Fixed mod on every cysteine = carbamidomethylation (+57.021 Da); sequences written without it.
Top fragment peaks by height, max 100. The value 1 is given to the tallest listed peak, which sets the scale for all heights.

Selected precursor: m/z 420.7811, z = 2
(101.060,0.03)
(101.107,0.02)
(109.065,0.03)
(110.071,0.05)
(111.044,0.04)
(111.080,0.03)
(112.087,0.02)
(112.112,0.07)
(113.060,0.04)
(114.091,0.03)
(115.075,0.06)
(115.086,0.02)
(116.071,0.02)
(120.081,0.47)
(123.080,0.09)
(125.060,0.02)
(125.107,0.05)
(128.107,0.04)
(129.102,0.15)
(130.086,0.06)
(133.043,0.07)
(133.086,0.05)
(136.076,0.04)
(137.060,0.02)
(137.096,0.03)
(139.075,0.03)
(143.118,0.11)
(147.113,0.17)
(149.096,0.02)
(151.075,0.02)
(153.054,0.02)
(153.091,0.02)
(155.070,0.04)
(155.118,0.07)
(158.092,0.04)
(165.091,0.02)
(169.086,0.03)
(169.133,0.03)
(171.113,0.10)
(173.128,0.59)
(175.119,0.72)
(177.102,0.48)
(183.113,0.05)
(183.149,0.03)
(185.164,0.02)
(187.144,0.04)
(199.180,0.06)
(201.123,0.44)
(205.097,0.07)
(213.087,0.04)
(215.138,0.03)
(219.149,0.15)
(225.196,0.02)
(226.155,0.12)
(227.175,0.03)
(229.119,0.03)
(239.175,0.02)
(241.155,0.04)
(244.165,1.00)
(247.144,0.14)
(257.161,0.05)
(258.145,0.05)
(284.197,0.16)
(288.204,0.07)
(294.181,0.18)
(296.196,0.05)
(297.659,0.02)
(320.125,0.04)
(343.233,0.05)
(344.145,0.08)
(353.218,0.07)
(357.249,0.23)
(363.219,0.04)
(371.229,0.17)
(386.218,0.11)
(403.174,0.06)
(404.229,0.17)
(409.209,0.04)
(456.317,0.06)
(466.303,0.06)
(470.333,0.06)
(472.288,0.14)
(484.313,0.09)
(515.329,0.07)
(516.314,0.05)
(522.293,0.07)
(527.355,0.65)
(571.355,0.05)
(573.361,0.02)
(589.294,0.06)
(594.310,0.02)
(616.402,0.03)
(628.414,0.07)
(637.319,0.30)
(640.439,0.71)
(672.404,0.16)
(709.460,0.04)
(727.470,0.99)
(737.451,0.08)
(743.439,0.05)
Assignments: y1 = 147.113; y2 = 244.165; y3 = 357.249; y4 = 470.333; y5 = 527.355; y6 = 640.439; y7 = 727.470; b2 = 201.123; b4 = 371.229; b5 = 484.313; y1-H2O = 129.102; y1-NH3 = 130.086; y2-H2O = 226.155; y7-H2O = 709.460; b2-H2O = 183.113; b3-H2O = 296.196; b4-H2O = 353.218; b5-H2O = 466.303; a2 = 173.128; a4 = 343.233; a5 = 456.317; int. IG-CO = 143.118; int. IG = 171.113; int. IL-CO = 199.180; int. IL = 227.175; int. SIG = 258.145; int. IGI = 284.197; imm K = 101.107
Best match: LSIGILPK (0.99)
Modified residues: none; Mass error: -0.5 ppm; Bond coverage: 7 of 7; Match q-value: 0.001; Order not fixed by the main ion series: none

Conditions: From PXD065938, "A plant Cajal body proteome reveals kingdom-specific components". The origin of the sample is Nicotiana benthamiana. Sample details: material: leaf nuclear fractions and isolated Cajal bodies; extract: fluorescence-activated sorted nuclei and particles, crosslink reversed; method: label-free, Orbitrap Exploris 480, top20 HCD; pooled peak list. Proteolytic enzyme: trypsin. Multiply charged fragments may be listed at their singly charged m/z, since the data were charge-deconvoluted.